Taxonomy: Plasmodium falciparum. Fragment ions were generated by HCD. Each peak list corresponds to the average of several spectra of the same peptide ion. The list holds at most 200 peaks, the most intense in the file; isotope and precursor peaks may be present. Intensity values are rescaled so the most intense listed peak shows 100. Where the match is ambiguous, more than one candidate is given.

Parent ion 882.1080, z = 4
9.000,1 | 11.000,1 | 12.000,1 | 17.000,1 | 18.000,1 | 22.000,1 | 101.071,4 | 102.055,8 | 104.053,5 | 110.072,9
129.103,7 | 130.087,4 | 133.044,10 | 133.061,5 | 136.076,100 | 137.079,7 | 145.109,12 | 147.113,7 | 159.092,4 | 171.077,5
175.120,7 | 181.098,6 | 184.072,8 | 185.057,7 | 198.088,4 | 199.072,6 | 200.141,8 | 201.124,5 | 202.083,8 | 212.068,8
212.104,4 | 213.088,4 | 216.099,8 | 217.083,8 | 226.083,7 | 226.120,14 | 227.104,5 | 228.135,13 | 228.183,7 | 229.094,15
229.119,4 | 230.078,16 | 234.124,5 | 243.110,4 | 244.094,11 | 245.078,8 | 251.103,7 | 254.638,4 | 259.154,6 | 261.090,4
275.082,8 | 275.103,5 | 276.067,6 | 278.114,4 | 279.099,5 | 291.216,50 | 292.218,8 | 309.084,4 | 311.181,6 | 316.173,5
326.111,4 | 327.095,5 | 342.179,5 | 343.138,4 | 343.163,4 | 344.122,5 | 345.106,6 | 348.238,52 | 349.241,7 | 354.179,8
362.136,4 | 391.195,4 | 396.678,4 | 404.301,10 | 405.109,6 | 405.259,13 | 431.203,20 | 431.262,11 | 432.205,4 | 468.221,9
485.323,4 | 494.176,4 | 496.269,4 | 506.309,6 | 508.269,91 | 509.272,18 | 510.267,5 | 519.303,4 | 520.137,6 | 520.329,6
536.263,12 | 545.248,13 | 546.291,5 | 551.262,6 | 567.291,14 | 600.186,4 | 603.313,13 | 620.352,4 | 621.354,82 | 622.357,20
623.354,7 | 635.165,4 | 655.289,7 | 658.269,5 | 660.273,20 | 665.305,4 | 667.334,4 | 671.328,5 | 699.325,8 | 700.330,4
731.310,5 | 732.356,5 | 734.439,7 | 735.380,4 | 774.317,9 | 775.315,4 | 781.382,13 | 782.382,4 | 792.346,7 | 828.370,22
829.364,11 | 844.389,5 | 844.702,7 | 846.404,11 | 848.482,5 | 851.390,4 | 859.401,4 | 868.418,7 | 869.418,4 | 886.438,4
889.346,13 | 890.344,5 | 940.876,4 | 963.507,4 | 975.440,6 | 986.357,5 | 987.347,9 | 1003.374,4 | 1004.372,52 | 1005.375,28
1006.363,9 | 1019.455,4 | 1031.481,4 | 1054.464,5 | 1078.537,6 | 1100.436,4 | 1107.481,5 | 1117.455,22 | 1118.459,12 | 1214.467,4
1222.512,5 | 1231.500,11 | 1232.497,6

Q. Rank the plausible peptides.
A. [iTRAQ4plex]-GNDNDNDDINC[Carbamidomethyl]NNNFYC[Carbamidomethyl]DEDDNILC[Carbamidomethyl]GK[iTRAQ4plex] (confidence 99%)

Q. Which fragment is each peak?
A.
102.055,imm(E)
133.044,imm(C(cam))
136.076,imm(Y)
137.079,imm(Y) 13C
145.109,tag ion
200.141,internal IN-CO
201.124,internal DI-CO
202.083,internal ND-CO
217.083,internal DE-CO
228.135,internal IN
229.094,internal NN
229.119,internal DI
230.078,internal ND
245.078,internal DE
254.638,y3++
275.082,internal NC[Carbamidomethyl]
276.067,internal C[Carbamidomethyl]D
291.216,y1+
292.218,y1+ 13C
311.181,y4++
316.173,b2+
343.138,internal NNN
343.163,internal DIN
344.122,internal NDN
345.106,internal DND
348.238,y2+
349.241,y2+ 13C
405.109,internal C[Carbamidomethyl]DE
431.203,b3+
432.205,b3+ 13C
508.269,y3+
509.272,y3+ 13C
510.267,y3+ 13C2
520.137,internal C[Carbamidomethyl]DED
545.248,b4+
621.354,y4+
622.357,y4+ 13C
623.354,y4+ 13C2
660.273,b5+
734.439,y5+
774.317,b6+
775.315,b6+ 13C
848.482,y6+
889.346,b7+
890.344,b7+ 13C
963.507,y7+
986.357,b8-H2O+
987.347,b8-NH3+
1004.372,b8+
1005.375,b8+ 13C
1006.363,b8+ 13C2
1078.537,y8+
1100.436,b9-NH3+
1117.455,b9+
1118.459,b9+ 13C
1214.467,b10-NH3+
1231.500,b10+
1232.497,b10+ 13C

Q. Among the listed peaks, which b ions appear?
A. b2, b3, b4, b5, b6, b7, b8, b9 and b10.

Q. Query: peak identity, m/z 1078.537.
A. Peak at m/z 1078.537, assigned y8+: the last 8 residues (DDNILCGK), charge 1+.

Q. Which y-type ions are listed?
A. y1, y2, y3, y4, y5, y6, y7 and y8.